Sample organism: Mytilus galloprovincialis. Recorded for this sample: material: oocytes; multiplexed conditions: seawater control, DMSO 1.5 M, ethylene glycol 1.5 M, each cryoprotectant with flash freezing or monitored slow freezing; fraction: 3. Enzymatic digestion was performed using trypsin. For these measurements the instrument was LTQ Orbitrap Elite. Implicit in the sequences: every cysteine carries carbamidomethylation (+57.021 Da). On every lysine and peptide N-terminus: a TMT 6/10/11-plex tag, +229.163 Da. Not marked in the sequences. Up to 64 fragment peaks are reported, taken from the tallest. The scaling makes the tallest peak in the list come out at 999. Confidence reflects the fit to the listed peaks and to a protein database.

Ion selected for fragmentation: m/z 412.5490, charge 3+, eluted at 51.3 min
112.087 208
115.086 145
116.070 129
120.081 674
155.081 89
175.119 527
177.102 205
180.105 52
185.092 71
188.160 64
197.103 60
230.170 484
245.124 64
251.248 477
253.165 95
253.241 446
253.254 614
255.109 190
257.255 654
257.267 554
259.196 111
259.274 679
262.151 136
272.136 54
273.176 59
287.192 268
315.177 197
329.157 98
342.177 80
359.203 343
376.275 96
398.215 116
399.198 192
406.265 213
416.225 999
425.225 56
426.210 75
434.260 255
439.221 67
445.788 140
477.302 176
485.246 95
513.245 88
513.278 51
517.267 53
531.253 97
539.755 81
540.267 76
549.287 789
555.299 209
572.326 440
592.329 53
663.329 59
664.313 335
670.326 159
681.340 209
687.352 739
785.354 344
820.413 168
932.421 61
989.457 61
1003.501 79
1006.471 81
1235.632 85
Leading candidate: GFDDRGPSR (prob. 99%)
PTMs: only the fixed ones; Elemental formula: C49[13C]4H83N16[15N]O17; Calculated mass: 1234.6257 Da; Mass error: -0.5 ppm; Cleavages seen: 8 of 8; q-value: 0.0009; Organism: Mytilus galloprovincialis; Measured neutral mass: 1234.625 Da
Fragment annotation: 112.087 is imm. R-NH3; 120.081 is imm. F; 155.081 is int. GP; 175.119 is y1; 180.105 is y3++; 185.092 is int. PS; 230.170 is intact tag; 245.124 is y2-NH3; 259.196 is a1; 262.151 is y2; 272.136 is int. DR; 287.192 is b1; 329.157 is int. DRG; 342.177 is y3-NH3; 359.203 is y3; 398.215 is y4-H2O; 399.198 is y4-NH3; 406.265 is a2; 416.225 is y4; 426.210 is int. DRGP; 434.260 is b2; 439.221 is b6++; 549.287 is b3; 555.299 is y5-NH3; 572.326 is y5; 664.313 is b4; 670.326 is y6-NH3; 687.352 is y6; 785.354 is y7-NH3; 820.413 is b5; 932.421 is y8-NH3; 1235.632 is parent